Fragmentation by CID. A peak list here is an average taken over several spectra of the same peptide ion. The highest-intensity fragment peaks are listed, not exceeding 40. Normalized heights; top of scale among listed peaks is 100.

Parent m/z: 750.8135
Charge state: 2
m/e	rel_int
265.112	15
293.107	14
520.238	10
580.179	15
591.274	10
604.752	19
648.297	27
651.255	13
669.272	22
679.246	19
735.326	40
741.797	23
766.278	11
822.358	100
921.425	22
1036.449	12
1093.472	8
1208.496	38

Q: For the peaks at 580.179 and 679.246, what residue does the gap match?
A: The residue matching the gap of 99.067 is valine (V), residue mass 99.068.

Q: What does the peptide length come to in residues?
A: 15 amino acid residues.

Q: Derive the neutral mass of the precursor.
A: 1499.612 Da, calculated as (m/z − 1.00728) × 2.

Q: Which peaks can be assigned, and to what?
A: 520.238: y5; 591.274: y6 +A; 648.297: y7 +G; 735.326: y8 +S; 822.358: y9 +S; 921.425: y10 +V; 1036.449: y11 +D; 1093.472: y12 +G; 1208.496: y13 +N[Deamidated]; 604.752: y13(2+); 669.272: y14(2+) +E; 293.107: b2 +YE; 580.179: b5 +N[Deamidated]GD; 679.246: b6 +V; 766.278: b7 +S; 265.112: a2; 651.255: a6; 741.797: parent-H2O(2+)

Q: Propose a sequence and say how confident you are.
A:
- YEN[Deamidated]GDVSSGANSGSR [0.99]

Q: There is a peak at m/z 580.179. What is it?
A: m/z 580.179, ion b5, the first 5 residues (YENGD), charge 1+.